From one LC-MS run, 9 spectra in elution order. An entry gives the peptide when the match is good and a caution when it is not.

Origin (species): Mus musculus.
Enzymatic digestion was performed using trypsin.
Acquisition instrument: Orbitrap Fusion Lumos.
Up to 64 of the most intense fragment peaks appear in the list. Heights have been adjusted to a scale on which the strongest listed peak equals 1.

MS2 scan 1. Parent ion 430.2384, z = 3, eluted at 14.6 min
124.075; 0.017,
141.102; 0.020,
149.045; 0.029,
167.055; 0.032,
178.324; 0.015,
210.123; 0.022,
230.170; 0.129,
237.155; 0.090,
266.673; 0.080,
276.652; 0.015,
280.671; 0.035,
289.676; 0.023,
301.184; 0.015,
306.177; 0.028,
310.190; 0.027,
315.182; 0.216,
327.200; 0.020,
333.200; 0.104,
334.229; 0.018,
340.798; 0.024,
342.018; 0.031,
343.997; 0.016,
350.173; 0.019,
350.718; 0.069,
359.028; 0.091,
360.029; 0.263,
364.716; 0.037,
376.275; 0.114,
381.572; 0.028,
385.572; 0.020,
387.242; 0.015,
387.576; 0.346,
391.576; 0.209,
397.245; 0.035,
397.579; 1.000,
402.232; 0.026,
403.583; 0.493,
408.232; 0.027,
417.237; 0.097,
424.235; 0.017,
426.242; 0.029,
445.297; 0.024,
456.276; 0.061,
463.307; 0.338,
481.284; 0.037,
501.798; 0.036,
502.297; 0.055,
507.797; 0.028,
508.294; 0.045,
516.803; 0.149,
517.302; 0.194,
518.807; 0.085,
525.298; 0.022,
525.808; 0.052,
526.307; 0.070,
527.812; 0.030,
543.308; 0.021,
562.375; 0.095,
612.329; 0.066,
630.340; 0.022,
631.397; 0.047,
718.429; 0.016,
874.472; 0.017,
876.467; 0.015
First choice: (tmt)-SRSS(ph)VSK(tmt)
Confidence: 98%
Elemental formula: C45[13C]8H96N13[15N]2O19P; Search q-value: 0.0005; From protein: Reticulon-4 (Rtn4, Q99P72); Species: Mus musculus
Assigned peaks: 230.17 -> cleaved tag; 237.16 -> b2²⁺; 280.67 -> b3²⁺; 315.18 -> b4-H3PO4²⁺; 364.72 -> b5-H3PO4²⁺; 376.28 -> y1; 397.58 -> p-H3PO4³⁺; 408.23 -> b6-H3PO4²⁺; 424.24 -> p-H2O³⁺; 445.30 -> y2-H2O; 456.28 -> b2-NH3; 463.31 -> y2; 543.31 -> b3-NH3; 562.38 -> y3; 631.40 -> y4-H3PO4; 718.43 -> y5-H3PO4

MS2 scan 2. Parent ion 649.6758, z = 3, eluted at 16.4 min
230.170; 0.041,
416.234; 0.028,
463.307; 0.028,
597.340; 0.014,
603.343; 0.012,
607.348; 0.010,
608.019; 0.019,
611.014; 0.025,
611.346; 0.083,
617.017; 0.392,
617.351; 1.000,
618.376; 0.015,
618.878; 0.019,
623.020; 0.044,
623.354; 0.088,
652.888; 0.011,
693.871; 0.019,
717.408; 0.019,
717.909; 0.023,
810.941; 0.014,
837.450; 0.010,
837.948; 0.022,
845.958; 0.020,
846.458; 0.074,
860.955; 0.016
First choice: (tmt)-ADES(ph)GSRK(tmt)DSK(tmt)
Confidence: 85%
Other contenders: (tmt)-ADESGS(ph)RK(tmt)DSK(tmt) [5%]
Same sequence; the site is what is uncertain.
Elemental formula: C69[13C]12H139N19[15N]3O30P; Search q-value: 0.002; From protein: Pre-B-cell leukemia transcription factor-interacting protein 1 (Pbxip1, Q3TVI8); Species: Mus musculus
Assigned peaks, assuming the first: 230.17 -> cleaved tag; 416.23 -> b2; 463.31 -> y2; 617.02 -> p-H3PO4³⁺; 618.38 -> y7²⁺; 618.88 -> y7²⁺ iso1; 652.89 -> y8-H3PO4²⁺; 693.87 -> b9-H3PO4²⁺; 717.41 -> y9-H3PO4²⁺; 717.91 -> y9-H3PO4²⁺ iso1

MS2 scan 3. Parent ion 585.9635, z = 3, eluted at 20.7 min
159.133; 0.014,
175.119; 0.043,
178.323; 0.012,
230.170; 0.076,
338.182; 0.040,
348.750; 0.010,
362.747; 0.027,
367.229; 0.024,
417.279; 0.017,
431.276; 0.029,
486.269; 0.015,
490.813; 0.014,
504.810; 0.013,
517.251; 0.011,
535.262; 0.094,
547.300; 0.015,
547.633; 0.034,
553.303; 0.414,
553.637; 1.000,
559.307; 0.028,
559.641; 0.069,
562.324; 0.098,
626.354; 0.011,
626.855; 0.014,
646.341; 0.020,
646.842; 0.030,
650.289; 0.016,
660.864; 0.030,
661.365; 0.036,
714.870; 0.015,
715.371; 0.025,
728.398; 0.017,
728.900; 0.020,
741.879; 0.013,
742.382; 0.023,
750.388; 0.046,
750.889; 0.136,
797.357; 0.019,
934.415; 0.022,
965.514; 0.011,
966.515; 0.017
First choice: (tmt)-HK(tmt)HFDQS(ph)YR
Confidence: 99%
Elemental formula: C70[13C]8H117N20[15N]2O22P; From protein: Myomesin 2 (Myom2, Q14BI5); Species: Mus musculus
Assigned peaks: 175.12 -> y1; 230.17 -> cleaved tag; 338.18 -> y2; 362.75 -> b2²⁺; 367.23 -> b1; 431.28 -> b3²⁺; 504.81 -> b4²⁺; 535.26 -> y4-H3PO4; 553.30 -> p-H3PO4³⁺; 562.32 -> b5²⁺; 626.35 -> b6²⁺; 626.86 -> b6²⁺ iso1; 646.34 -> y8-H3PO4²⁺; 646.84 -> y8-H3PO4²⁺ iso1; 650.29 -> y5-H3PO4; 660.86 -> b7-H3PO4²⁺; 661.37 -> b7-H3PO4²⁺ iso1; 797.36 -> y6-H3PO4; 934.42 -> y7-H3PO4

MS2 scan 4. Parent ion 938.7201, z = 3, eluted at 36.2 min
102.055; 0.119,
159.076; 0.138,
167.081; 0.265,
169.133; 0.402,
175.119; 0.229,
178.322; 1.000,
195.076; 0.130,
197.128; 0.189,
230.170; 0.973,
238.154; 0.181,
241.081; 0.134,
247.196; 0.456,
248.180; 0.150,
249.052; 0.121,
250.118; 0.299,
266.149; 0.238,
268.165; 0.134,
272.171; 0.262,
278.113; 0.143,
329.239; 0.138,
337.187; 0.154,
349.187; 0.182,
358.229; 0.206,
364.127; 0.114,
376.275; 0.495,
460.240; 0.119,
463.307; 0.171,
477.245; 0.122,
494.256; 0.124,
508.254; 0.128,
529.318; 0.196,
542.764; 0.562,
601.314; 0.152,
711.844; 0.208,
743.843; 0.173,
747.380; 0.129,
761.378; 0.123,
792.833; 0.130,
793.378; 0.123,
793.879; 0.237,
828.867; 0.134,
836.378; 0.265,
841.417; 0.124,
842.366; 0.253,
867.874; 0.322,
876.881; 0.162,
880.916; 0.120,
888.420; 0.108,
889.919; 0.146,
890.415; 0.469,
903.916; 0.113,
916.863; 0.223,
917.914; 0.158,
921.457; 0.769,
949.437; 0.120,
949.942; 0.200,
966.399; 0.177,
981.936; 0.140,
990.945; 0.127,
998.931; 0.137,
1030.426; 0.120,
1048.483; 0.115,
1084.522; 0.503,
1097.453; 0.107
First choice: (tmt)-QGADREES(ph)PM(ox)TGVC(mmts)VQQS(ph)PVASS
Confidence: 90%
Elemental formula: C103[13C]4H179N30[15N]O47P2S3; From protein: Dual specificity tyrosine-phosphorylation-regulated kinase 1A (Dyrk1a, Q61214); Species: Mus musculus
Assigned peaks: 102.06 -> imm(E); 230.17 -> cleaved tag; 268.17 -> int. PVA; 358.23 -> b1; 364.13 -> int. S(ph)PV; 460.24 -> y5; 508.25 -> b7²⁺; 542.76 -> b8-H3PO4²⁺; 601.31 -> b4; 743.84 -> b12-H3PO4²⁺; 792.83 -> b12²⁺; 793.38 -> b13-H3PO4²⁺; 842.37 -> b13²⁺; 867.87 -> b14-H3PO4²⁺; 916.86 -> b14²⁺; 966.40 -> b15²⁺; 1030.43 -> b16²⁺; 1084.52 -> b8-H3PO4

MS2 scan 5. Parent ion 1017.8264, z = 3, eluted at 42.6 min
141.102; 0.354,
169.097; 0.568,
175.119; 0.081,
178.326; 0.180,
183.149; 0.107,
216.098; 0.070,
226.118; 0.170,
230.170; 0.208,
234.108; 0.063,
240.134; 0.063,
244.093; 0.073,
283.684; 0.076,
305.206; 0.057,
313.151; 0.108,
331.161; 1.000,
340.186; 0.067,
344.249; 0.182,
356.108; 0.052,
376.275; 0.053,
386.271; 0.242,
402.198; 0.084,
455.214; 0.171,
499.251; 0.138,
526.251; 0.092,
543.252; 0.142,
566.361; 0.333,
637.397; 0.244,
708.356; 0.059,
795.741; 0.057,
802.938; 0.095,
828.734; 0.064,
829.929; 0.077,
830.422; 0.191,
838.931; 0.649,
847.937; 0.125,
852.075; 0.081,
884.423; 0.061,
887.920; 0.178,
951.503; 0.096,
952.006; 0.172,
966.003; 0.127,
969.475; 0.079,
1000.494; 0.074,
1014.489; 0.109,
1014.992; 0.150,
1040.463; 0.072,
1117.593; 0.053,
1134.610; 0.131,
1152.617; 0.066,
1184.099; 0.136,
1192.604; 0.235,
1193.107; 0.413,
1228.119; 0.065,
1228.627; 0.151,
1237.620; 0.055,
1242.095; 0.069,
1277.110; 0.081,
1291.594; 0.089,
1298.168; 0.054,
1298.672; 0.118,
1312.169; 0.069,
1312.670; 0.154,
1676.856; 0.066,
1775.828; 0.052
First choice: (tmt)-RPT(ph)APSTPDSSRPDPGVPLEDAPAPAGS
Confidence: 60%
Other contenders: (tmt)-RPTAPST(ph)PDSSRPDPGVPLEDAPAPAGS [10%]; (tmt)-RPTAPSTPDS(ph)SRPDPGVPLEDAPAPAGS [5%]; (tmt)-RPTAPSTPDSS(ph)RPDPGVPLEDAPAPAGS [5%]
Same sequence; the site is what is uncertain.
From protein: Membralin (Tmem259, Q8CIV2); Species: Mus musculus
Assigned peaks, assuming the first: 141.10 -> int. AP-CO; 169.10 -> int. AP; 216.10 -> y3-H2O; 226.12 -> int. PAG; 230.17 -> cleaved tag; 234.11 -> y3; 240.13 -> int. APA; 283.68 -> b3-H3PO4²⁺; 313.15 -> y4-H2O; 331.16 -> y4; 340.19 -> int. PLE; 386.27 -> b1; 402.20 -> y5; 455.21 -> int. PLED; 499.25 -> y6; 526.25 -> int. PLEDA; 543.25 -> int. PDSSR; 566.36 -> b3-H3PO4; 637.40 -> b4-H3PO4; 838.93 -> b14-H3PO4²⁺; 887.92 -> b14²⁺; 1014.49 -> b17²⁺; 1014.99 -> b17²⁺ iso1; 1134.61 -> b9-H3PO4; 1192.60 -> b21-H3PO4²⁺; 1193.11 -> b21-H3PO4²⁺ iso1; 1228.12 -> b22-H3PO4²⁺; 1228.63 -> b22-H3PO4²⁺ iso1; 1277.11 -> b22²⁺; 1312.17 -> b24-H3PO4²⁺; 1312.67 -> b24-H3PO4²⁺ iso1; 1676.86 -> b14-H3PO4

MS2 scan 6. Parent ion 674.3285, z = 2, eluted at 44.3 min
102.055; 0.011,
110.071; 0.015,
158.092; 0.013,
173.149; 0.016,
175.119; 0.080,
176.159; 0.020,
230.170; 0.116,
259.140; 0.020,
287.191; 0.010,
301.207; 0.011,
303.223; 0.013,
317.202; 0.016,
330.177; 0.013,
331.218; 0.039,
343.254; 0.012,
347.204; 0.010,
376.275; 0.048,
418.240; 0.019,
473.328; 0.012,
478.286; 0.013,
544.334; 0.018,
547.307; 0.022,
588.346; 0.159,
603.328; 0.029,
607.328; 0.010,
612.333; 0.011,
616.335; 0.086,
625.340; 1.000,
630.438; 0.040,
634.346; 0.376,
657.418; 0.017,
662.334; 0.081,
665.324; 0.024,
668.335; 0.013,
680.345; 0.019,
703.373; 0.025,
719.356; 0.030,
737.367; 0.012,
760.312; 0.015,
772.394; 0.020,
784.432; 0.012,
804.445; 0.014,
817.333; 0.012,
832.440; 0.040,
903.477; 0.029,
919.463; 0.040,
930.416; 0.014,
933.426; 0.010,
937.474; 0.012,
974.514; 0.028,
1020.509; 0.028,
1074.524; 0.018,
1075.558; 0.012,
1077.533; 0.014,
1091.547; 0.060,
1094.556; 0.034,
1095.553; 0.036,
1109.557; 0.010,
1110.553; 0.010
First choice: (tmt)-TFS(ph)DGLAATR
Confidence: 99%
Elemental formula: C52[13C]4H92N14[15N]O21P; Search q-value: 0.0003; From protein: Pleckstrin homology-like domain family B member 1 (Phldb1, Q6PDH0); Species: Mus musculus
Assigned peaks: 158.09 -> y1-NH3; 175.12 -> y1; 230.17 -> cleaved tag; 259.14 -> y2-NH3; 303.22 -> a1; 330.18 -> y3-NH3; 331.22 -> b1; 347.20 -> y3; 418.24 -> y4; 478.29 -> b2; 547.31 -> b3-H3PO4; 588.35 -> y6; 625.34 -> p-H3PO4²⁺; 662.33 -> b4-H3PO4; 665.32 -> p-H2O²⁺; 703.37 -> y7; 719.36 -> b5-H3PO4; 760.31 -> b4; 772.39 -> y8-H3PO4; 817.33 -> b5; 832.44 -> b6-H3PO4; 903.48 -> b7-H3PO4; 919.46 -> y9-H3PO4; 930.42 -> b6; 974.51 -> b8-H3PO4; 1075.56 -> b9-H3PO4

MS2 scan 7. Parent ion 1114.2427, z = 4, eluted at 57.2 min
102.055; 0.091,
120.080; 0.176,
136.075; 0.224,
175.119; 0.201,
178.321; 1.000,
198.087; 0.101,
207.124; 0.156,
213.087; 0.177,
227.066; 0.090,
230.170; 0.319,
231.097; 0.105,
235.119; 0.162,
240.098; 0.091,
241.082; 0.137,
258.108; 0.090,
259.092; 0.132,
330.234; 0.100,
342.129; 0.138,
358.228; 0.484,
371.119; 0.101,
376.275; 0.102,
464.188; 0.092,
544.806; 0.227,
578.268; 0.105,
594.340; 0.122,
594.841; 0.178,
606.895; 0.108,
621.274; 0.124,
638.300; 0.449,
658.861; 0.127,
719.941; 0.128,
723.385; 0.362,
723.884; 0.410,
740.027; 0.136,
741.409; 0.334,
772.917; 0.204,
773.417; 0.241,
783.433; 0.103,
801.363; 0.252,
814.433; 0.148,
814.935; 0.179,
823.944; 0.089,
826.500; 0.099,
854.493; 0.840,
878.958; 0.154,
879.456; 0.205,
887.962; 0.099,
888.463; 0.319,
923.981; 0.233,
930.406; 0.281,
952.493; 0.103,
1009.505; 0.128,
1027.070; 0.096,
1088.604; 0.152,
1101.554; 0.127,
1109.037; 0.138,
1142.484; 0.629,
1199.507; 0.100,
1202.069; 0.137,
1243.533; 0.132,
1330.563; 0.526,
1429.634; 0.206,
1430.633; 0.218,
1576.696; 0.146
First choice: (tmt)-QPQGTIPHVEEVTEAGDSEGEQSY(ph)FVSTPDEYPGGHDR
Confidence: 45%
Other contenders: (tmt)-QPQGTIPHVEEVTEAGDSEGEQS(ph)YFVSTPDEYPGGHDR [30%]; (tmt)-QPQGTIPHVEEVTEAGDS(ph)EGEQSYFVSTPDEYPGGHDR [20%]
Same sequence; the site is what is uncertain.
From protein: Synemin (Synm, Q70IV5); Species: Mus musculus
Assigned peaks, assuming the first: 102.06 -> imm(E); 120.08 -> imm(F); 136.08 -> imm(Y); 175.12 -> y1; 207.12 -> int. PH-CO; 213.09 -> int. PD; 230.17 -> cleaved tag; 231.10 -> int. TE; 235.12 -> int. PH; 240.10 -> int. EQ-H2O; 241.08 -> int. EE-H2O; 258.11 -> int. EQ; 259.09 -> int. EE; 330.23 -> a1; 342.13 -> int. PDE; 358.23 -> b1; 464.19 -> int. PGGHD; 544.81 -> b8²⁺; 594.34 -> b9²⁺; 594.84 -> b9²⁺ iso1; 621.27 -> y6-NH3; 638.30 -> y6; 658.86 -> b10²⁺; 723.39 -> b11²⁺; 723.88 -> b11²⁺ iso1; 741.41 -> b5; 772.92 -> b12²⁺; 773.42 -> b12²⁺ iso1; 801.36 -> y7; 814.43 -> b13-H2O²⁺; 814.94 -> b13-NH3²⁺; 826.50 -> a6; 854.49 -> b6; 878.96 -> b14-H2O²⁺; 879.46 -> b14-NH3²⁺; 887.96 -> b14²⁺; 930.41 -> y8; 1009.51 -> b17²⁺; 1088.60 -> b8; 1109.04 -> b19-NH3²⁺; 1142.48 -> y10; 1202.07 -> b21-NH3²⁺; 1243.53 -> y11; 1330.56 -> y12; 1429.63 -> y13; 1430.63 -> b24-H2O²⁺; 1576.70 -> y14

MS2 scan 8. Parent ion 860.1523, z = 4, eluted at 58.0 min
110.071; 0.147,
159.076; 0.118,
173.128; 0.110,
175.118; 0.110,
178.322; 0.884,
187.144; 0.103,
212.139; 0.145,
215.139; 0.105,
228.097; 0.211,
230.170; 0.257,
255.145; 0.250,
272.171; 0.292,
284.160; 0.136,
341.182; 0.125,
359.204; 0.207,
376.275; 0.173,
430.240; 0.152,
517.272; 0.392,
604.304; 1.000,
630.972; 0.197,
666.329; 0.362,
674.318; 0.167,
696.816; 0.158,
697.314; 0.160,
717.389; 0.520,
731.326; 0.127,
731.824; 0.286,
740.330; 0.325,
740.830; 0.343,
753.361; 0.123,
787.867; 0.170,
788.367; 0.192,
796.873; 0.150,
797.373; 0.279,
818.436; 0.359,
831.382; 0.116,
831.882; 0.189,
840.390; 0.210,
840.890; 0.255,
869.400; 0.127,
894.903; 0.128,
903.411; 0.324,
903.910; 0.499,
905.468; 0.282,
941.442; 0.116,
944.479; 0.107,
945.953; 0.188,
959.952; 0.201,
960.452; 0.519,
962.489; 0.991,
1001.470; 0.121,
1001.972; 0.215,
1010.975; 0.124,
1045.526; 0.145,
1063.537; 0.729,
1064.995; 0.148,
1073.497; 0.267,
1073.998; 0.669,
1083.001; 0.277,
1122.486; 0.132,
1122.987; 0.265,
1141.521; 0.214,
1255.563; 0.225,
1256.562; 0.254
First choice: (tmt)-SSFDSSTAENHSLS(ph)GSLTGSLTGSTLSSASPR
Confidence: 50%
Other contenders: (tmt)-SSFDSSTAENHS(ph)LSGSLTGSLTGSTLSSASPR [35%]; (tmt)-SSFDSSTAENHSLSGS(ph)LTGSLTGSTLSSASPR [15%]
Same sequence; the site is what is uncertain.
From protein: 5'-AMP-activated protein kinase catalytic subunit alpha-2 (Prkaa2, Q8BRK8); Species: Mus musculus
Assigned peaks, assuming the first: 110.07 -> imm(H); 159.08 -> int. TG; 175.12 -> y1; 187.14 -> int. LT-CO; 215.14 -> int. LT; 230.17 -> cleaved tag; 255.15 -> y2-NH3; 272.17 -> y2; 359.20 -> y3; 430.24 -> y4; 517.27 -> y5; 604.30 -> y6; 666.33 -> b4; 696.82 -> b11²⁺; 697.31 -> b11²⁺ iso1; 717.39 -> y7; 731.33 -> b12-H2O²⁺; 731.82 -> b12-NH3²⁺; 740.33 -> b12²⁺; 740.83 -> b12²⁺ iso1; 753.36 -> b5; 787.87 -> b13-H2O²⁺; 788.37 -> b13-H2O²⁺ iso1; 796.87 -> b13²⁺; 797.37 -> b13²⁺ iso1; 818.44 -> y8; 831.38 -> b14-H3PO4²⁺; 831.88 -> b14-H3PO4²⁺ iso1; 840.39 -> b6; 903.41 -> b16-H3PO4²⁺; 903.91 -> b16-H3PO4²⁺ iso1; 905.47 -> y9; 941.44 -> b7; 944.48 -> y10-H2O; 959.95 -> b17-H3PO4²⁺; 962.49 -> y10; 1045.53 -> y11-H2O; 1063.54 -> y11; 1122.49 -> b20-H2O²⁺; 1122.99 -> b20-NH3²⁺; 1141.52 -> b9; 1255.56 -> b10; 1256.56 -> b10 iso1

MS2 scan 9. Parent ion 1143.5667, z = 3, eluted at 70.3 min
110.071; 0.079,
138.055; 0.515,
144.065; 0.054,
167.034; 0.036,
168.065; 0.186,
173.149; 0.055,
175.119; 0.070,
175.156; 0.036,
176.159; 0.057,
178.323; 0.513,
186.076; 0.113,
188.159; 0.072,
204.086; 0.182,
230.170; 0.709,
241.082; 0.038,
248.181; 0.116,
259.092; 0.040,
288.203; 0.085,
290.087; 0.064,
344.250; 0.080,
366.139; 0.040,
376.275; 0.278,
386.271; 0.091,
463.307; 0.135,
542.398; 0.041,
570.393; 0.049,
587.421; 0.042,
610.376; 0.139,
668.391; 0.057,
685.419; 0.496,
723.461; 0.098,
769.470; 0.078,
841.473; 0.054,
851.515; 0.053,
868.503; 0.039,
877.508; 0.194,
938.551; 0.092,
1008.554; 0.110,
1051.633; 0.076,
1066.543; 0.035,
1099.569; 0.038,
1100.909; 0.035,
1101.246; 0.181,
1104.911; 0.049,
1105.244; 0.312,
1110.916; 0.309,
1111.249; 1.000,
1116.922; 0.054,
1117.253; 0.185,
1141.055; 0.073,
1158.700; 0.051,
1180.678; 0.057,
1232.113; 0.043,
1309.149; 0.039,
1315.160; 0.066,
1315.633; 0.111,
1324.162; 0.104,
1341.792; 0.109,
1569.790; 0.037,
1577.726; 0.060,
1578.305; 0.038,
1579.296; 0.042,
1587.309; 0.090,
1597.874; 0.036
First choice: (tmt)-RAIDSS(ph)ETEDFDSEK(tmt)EISQIFSK(tmt)
Confidence: 50%
Other contenders: (tmt)-RAIDS(ph)SETEDFDSEK(tmt)EISQIFSK(tmt) [20%]; (tmt)-RAIDSSET(ph)EDFDSEK(tmt)EISQIFSK(tmt) [15%]
Same sequence; the site is what is uncertain.
From protein: Palladin (Palld, Q9ET54); Species: Mus musculus
Assigned peaks, assuming the first: 230.17 -> cleaved tag; 376.28 -> y1; 386.27 -> b1; 463.31 -> y2; 542.40 -> a3; 570.39 -> b3; 610.38 -> y3; 668.39 -> b4-NH3; 685.42 -> b4; 723.46 -> y4; 769.47 -> y9²⁺; 841.47 -> b6-H3PO4; 851.52 -> y5; 868.50 -> y11-H2O²⁺; 877.51 -> y11²⁺; 938.55 -> y6; 1008.55 -> y13²⁺; 1051.63 -> y7; 1110.92 -> p-H3PO4³⁺; 1111.25 -> p-H3PO4³⁺ iso1; 1180.68 -> y8; 1315.63 -> b10-H3PO4; 1577.73 -> b12-H3PO4